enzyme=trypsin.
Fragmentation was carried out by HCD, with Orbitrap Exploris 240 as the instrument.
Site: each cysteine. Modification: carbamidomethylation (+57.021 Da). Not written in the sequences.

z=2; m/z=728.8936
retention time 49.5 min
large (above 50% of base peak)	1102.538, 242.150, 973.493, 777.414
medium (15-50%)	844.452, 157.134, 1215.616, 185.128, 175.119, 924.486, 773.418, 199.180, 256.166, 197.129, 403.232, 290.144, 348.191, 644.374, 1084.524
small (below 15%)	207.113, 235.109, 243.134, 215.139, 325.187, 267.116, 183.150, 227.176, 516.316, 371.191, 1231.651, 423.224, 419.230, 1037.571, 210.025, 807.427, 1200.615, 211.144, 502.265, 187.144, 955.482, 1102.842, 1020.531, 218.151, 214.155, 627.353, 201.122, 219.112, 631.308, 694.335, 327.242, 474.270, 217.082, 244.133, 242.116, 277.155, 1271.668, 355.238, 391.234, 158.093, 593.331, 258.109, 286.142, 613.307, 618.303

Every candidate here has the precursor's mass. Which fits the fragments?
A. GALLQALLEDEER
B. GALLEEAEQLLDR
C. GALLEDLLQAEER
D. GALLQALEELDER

(B)
Matched ions (b and y): 5 for A, 12 for B, 6 for C and 5 for D.

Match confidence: very likely, 90%
Assignments: y9 = 1102.538; b3 = 242.150; y8 = 973.493; y7 = 844.452; internal AL-CO = 157.134; y10 = 1215.616; internal AL = 185.128; y1 = 175.119; y6 = 773.418; internal LL-CO = 199.180; y3 = 403.232; y2 = 290.144; y5 = 644.374; y9-H2O = 1084.524; internal LE = 243.134; internal LE-CO = 215.139; internal LL = 227.176; y4 = 516.316; internal EQL = 371.191; y8-H2O = 955.482; a3 = 214.155; y5-NH3 = 627.353; a4 = 327.242; b4 = 355.238; y1-NH3 = 158.093; internal EQ = 258.109